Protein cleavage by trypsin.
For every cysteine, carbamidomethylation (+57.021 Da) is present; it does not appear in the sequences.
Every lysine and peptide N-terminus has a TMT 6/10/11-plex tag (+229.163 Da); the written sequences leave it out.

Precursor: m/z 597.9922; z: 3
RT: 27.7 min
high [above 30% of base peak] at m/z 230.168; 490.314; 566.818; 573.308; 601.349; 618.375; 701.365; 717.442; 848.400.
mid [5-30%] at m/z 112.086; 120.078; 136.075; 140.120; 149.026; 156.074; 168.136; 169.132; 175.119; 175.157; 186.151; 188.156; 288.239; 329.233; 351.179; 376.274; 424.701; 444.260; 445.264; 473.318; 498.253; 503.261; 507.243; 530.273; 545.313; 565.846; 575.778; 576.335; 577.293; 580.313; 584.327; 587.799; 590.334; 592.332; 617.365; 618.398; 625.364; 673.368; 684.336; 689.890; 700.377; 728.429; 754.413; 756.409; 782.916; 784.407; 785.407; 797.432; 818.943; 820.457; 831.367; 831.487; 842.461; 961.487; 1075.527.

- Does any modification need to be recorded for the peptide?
  Yes. Mods: oxidation on M5.

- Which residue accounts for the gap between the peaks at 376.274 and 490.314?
  The observed gap, 114.040, agrees with the residue mass of asparagine (N), 114.043.

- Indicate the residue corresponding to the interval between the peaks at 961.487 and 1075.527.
  Spacing 114.040 -> asparagine (N), residue mass 114.043.

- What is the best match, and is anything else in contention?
  VDEQM[Oxidation]LNVQNK
Probability correct: 0.99

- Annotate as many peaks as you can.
  y3 at 618.375 | b4 at 701.365 | tag ion at 230.168 | y3-17 at 601.349 | b5 at 848.400 | y2 at 490.314 | y4 at 717.442 | b3 at 573.308 | y5 at 831.487 | y1 at 376.274 | b6 at 961.487 | a4 at 673.368 | b7 at 1075.527 | a3 at 545.313 | b5-17 at 831.367 | b1 at 329.233 | b4-17 at 684.336 | b2 at 444.260